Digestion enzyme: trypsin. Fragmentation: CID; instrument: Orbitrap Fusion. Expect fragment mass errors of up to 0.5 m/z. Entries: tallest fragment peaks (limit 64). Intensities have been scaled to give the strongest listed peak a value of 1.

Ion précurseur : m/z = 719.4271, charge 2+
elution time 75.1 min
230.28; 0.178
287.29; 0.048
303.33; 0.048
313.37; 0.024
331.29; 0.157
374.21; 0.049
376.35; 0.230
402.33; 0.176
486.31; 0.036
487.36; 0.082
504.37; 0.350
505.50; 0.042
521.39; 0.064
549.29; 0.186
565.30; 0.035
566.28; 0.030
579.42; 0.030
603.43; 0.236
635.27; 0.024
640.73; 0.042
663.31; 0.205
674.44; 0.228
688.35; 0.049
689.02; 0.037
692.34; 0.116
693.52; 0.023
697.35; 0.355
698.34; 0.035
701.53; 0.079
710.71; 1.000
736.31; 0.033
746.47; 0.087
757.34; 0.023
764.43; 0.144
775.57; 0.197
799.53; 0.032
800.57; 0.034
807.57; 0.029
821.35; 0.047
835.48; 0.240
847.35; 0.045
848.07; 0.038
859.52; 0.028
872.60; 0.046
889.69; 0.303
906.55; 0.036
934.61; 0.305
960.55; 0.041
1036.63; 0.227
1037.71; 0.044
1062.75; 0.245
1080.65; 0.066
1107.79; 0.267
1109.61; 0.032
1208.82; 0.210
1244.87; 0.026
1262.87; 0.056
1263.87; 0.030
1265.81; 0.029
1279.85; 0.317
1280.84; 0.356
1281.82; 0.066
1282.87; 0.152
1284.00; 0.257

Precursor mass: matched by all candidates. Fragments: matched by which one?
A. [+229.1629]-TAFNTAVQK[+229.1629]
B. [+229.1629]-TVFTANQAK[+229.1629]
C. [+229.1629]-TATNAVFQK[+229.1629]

[+229.1629]-TAFNTAVQK[+229.1629], candidate A. Totals of matched b and y ions: 16 for A, 6 for B and 10 for C.

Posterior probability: 99%
Annotated peaks: a1 at 303.33, b1 at 331.29, a2 at 374.21, y1 at 376.35, b2 at 402.33, y2-18 at 486.31, y2-17 at 487.36, y2 at 504.37, y2 M+1 at 505.50, a3 at 521.39, b3 at 549.29, y3 at 603.43, b4 at 663.31, y4 at 674.44, p-18^2 at 710.71, b5-18 at 746.47, b5 at 764.43, y5 at 775.57, a6 at 807.57, b6 at 835.48, y6-17 at 872.60, y6 at 889.69, a7 at 906.55, b7 at 934.61, y7 at 1036.63, y7 M+1 at 1037.71, b8 at 1062.75, y8 at 1107.79